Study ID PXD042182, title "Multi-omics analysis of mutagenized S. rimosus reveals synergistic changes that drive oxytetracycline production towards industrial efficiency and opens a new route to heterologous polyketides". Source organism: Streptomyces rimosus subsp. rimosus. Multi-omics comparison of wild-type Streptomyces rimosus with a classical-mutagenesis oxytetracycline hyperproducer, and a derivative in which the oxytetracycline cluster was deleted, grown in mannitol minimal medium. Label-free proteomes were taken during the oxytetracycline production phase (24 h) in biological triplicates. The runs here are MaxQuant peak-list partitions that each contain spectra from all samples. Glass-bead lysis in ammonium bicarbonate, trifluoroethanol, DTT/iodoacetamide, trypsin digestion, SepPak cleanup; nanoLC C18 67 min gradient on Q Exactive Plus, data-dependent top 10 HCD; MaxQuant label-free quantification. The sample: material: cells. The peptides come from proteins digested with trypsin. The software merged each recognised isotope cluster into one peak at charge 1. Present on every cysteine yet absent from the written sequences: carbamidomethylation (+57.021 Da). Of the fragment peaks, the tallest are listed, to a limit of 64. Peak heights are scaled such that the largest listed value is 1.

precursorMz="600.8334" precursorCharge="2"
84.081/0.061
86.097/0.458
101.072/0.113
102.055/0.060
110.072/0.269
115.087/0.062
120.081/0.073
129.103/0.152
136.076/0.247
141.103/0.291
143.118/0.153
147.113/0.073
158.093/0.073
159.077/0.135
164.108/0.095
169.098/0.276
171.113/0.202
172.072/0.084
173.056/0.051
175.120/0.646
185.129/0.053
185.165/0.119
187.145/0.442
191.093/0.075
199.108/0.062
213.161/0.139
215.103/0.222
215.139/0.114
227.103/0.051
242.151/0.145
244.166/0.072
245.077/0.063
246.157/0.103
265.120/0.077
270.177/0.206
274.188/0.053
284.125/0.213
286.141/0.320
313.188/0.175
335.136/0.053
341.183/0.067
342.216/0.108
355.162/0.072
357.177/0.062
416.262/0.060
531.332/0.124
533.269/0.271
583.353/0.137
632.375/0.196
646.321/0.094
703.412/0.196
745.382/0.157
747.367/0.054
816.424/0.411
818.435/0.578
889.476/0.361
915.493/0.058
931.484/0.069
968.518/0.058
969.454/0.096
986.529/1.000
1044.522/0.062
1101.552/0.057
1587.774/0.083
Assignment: TLPADATTAALR
How sure: very strong
Elemental formula: C51H89N15O18; Monoisotopic mass: 1199.6510 Da; Error: +1.0 ppm; Intensity explained: 48%; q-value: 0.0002; Protein match: Histidine N-alpha-methyltransferase (egtD, A0ABY3YV46); Species: Streptomyces rimosus; Residues the ladder does not order: T1-L2, T7-L11
Assigned peaks: 986.529 [y10] | 175.120 [y1] | 818.435 [y8] | 86.097 [imm L/I] | 187.145 [a2] | 889.476 [y9] | 141.103 [int(PA-CO)] | 169.098 [int(PA)] | 284.125 [int(PAD)] | 632.375 [y6] | 703.412 [y7] | 215.139 [b2] | 342.216 [y3-NH3] | 158.093 [y1-NH3] | 355.162 [int(PADA)] | 968.518 [y10-H2O] | 185.129 [int(AL)]